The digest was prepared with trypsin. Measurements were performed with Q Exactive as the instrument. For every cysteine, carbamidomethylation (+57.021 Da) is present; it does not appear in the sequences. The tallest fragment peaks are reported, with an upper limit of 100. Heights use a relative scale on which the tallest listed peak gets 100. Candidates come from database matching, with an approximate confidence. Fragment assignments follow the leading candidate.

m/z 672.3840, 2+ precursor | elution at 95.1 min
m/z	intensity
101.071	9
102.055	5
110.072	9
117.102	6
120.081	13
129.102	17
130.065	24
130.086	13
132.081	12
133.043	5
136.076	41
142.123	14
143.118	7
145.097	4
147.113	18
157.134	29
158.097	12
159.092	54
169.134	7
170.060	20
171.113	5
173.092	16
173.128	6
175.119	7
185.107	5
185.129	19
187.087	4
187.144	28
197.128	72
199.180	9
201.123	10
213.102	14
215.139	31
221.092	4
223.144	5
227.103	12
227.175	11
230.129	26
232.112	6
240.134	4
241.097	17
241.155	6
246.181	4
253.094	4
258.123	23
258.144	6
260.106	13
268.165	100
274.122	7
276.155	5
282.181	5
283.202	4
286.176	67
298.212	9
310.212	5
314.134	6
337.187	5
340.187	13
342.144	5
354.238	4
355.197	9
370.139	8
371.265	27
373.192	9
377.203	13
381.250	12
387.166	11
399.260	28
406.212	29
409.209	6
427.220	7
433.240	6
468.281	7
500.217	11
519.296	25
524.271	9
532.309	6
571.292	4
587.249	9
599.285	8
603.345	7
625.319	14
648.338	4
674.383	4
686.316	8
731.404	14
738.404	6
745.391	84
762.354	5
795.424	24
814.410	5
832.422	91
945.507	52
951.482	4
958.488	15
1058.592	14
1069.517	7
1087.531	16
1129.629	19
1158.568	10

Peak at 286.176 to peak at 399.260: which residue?
They sit 113.084 apart, and that matches leucine or isoleucine (L/I) (residue mass 113.084).

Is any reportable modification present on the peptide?
Negative.

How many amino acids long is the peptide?
Residue count: 12.

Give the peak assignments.
147.113 y1+ +K | 246.181 y2+ +V | 406.212 y3+ +C | 519.296 y4+ +L | 648.338 y5+ +E | 745.391 y6+ +P | 832.422 y7+ +S | 945.507 y8+ +L | 1058.592 y9+ +L | 1129.629 y10+ +A | 215.139 b2+ +IT | 286.176 b3+ +A | 399.260 b4+ +L | 129.102 y1-H2O+ | 130.086 y1-NH3+ | 814.410 y7-H2O+ | 197.128 b2-H2O+ | 268.165 b3-H2O+ | 381.250 b4-H2O+ | 187.144 a2+ | 371.265 a4+ | 145.097 internal TA-CO | 157.134 internal AL-CO | 173.092 internal TA | 173.128 internal LS-CO | 185.129 internal AL | 199.180 internal LL-CO | 201.123 internal LS | 227.103 internal PE | 227.175 internal LL | 232.112 internal CV-CO | 260.106 internal CV | 274.122 internal LC | 298.212 internal ALL | 314.134 internal SPE | 340.187 internal PEL | 373.192 internal LCV | 427.220 internal LSPE | 500.217 internal PELC | 599.285 internal PELCV | 102.055 immonium E | 133.043 immonium C(cam)

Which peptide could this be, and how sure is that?
ITALLSPELCVK, very high, 99%
Apparently also in the isolation window: WAEYGLTFTEK (2+, m/z 672.83): 258.123 b2+ | 276.155 y2+ | 377.203 y3+ | 387.166 b3+ | 524.271 y4+ | 625.319 y5+ | 738.404 y6+ | 795.424 y7+ | 958.488 y8+ | 1087.531 y9+ | 1158.568 y10+